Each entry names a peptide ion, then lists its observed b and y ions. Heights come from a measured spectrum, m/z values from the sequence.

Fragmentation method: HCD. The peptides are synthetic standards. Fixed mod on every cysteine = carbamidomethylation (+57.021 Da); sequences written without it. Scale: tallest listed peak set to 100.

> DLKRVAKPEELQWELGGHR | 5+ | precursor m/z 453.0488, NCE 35
<mz>156.59</mz><i>5.7</i> (y2++)
<mz>175.12</mz><i>24.4</i> (y1)
<mz>185.10</mz><i>6.7</i> (y3++)
<mz>213.61</mz><i>14.6</i> (y4++)
<mz>229.12</mz><i>2.0</i> (b2)
<mz>257.16</mz><i>0.6</i> (b4++)
<mz>270.16</mz><i>10.3</i> (y5++)
<mz>306.70</mz><i>0.2</i> (b5++)
<mz>312.18</mz><i>5.6</i> (y2)
<mz>334.68</mz><i>0.8</i> (y6++)
<mz>342.21</mz><i>0.9</i> (b6++)
<mz>346.54</mz><i>0.7</i> (b9+++)
<mz>369.20</mz><i>14.0</i> (y3)
<mz>389.56</mz><i>1.9</i> (b10+++)
<mz>406.26</mz><i>4.0</i> (b7++)
<mz>426.22</mz><i>100.0</i> (y4)
<mz>427.72</mz><i>1.9</i> (y7++)
<mz>454.79</mz><i>1.0</i> (b8++)
<mz>469.94</mz><i>6.2</i> (b12+++)
<mz>484.24</mz><i>0.8</i> (y12+++)
<mz>513.31</mz><i>1.7</i> (b4)
<mz>519.31</mz><i>3.5</i> (b9++)
<mz>531.96</mz><i>1.0</i> (b13+++)
<mz>539.30</mz><i>41.8</i> (y5)
<mz>574.98</mz><i>0.6</i> (b14+++)
<mz>583.83</mz><i>10.4</i> (b10++)
<mz>612.38</mz><i>1.1</i> (b5)
<mz>640.37</mz><i>15.6</i> (b11++)
<mz>668.35</mz><i>6.7</i> (y6)
<mz>683.42</mz><i>4.0</i> (b6)
<mz>704.40</mz><i>16.4</i> (b12++)
<mz>797.44</mz><i>4.2</i> (b13++)
<mz>811.51</mz><i>4.6</i> (b7)
<mz>854.43</mz><i>1.1</i> (y7)
<mz>1037.61</mz><i>0.4</i> (b9)
<mz>1166.65</mz><i>0.3</i> (b10)

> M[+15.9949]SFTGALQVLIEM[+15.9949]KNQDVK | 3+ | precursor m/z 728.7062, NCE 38
<mz>147.11</mz><i>84.4</i> (y1)
<mz>235.07</mz><i>100.0</i> (b2)
<mz>246.18</mz><i>65.0</i> (y2)
<mz>361.21</mz><i>12.5</i> (y3)
<mz>382.14</mz><i>46.8</i> (b3)
<mz>489.27</mz><i>13.2</i> (y4)
<mz>603.31</mz><i>54.1</i> (y5)
<mz>611.25</mz><i>19.1</i> (b6)
<mz>731.40</mz><i>29.3</i> (y6)
<mz>878.44</mz><i>22.4</i> (y7)
<mz>1007.48</mz><i>31.4</i> (y8)
<mz>1120.57</mz><i>29.5</i> (y9)
<mz>1233.65</mz><i>21.0</i> (y10)

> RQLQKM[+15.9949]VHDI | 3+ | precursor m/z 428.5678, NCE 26
<mz>132.10</mz><i>31.5</i> (y1)
<mz>247.13</mz><i>70.3</i> (y2)
<mz>285.17</mz><i>49.4</i> (b2)
<mz>384.19</mz><i>33.2</i> (y3)
<mz>398.25</mz><i>86.0</i> (b3)
<mz>519.29</mz><i>100.0</i> (b8++)
<mz>526.31</mz><i>89.7</i> (b4)
<mz>576.80</mz><i>91.2</i> (b9++)
<mz>630.29</mz><i>50.3</i> (y5)
<mz>654.40</mz><i>36.5</i> (b5)
<mz>758.39</mz><i>35.4</i> (y6)